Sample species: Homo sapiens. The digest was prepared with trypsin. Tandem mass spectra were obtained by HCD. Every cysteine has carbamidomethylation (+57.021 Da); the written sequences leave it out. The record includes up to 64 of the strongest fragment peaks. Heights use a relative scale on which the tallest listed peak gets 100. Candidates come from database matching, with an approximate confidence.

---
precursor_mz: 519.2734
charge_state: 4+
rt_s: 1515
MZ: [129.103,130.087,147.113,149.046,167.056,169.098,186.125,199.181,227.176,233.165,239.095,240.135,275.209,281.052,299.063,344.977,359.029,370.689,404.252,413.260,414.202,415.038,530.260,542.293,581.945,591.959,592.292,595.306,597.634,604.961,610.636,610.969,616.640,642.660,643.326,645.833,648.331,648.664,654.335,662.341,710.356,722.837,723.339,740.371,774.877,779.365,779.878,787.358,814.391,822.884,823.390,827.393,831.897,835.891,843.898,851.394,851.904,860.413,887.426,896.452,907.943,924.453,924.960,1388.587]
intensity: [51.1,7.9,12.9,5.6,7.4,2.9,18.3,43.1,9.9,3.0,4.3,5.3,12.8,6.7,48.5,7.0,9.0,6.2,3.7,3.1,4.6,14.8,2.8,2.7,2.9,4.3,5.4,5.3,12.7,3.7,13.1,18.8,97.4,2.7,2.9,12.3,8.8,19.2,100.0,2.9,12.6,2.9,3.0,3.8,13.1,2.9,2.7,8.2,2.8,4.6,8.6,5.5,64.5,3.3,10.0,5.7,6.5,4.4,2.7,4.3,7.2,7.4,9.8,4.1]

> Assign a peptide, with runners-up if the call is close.
ILGKNEETLREEEEEKK (prob. 0.99)

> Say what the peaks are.
654.335	y16 3+
616.640	y15 3+
831.897	y13 2+
129.103	y1-H2O
199.181	a2
186.125	internal GK
774.877	y12 2+
147.113	y1
275.209	y2
597.634	y14 3+
710.356	y11 2+
645.833	y10 2+
227.176	b2
924.960	y15 2+ isotope
823.390	y13-NH3 2+
130.087	y1-NH3
924.453	y15 2+
595.306	y9 2+
404.252	y3
662.341	y5
643.326	b16 3+
887.426	y14-NH3 2+

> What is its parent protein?
Small ribosomal subunit protein mS25 (MRPS25, P82663), residues 105 to 121.

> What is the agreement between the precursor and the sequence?
Calc. m/z 519.2720, error +2.7 ppm.

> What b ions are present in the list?
b2 and b16.

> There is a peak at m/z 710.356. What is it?
That's y11 2+ at m/z 710.356, in other words the last 11 residues (ETLREEEEEKK), charge 2+.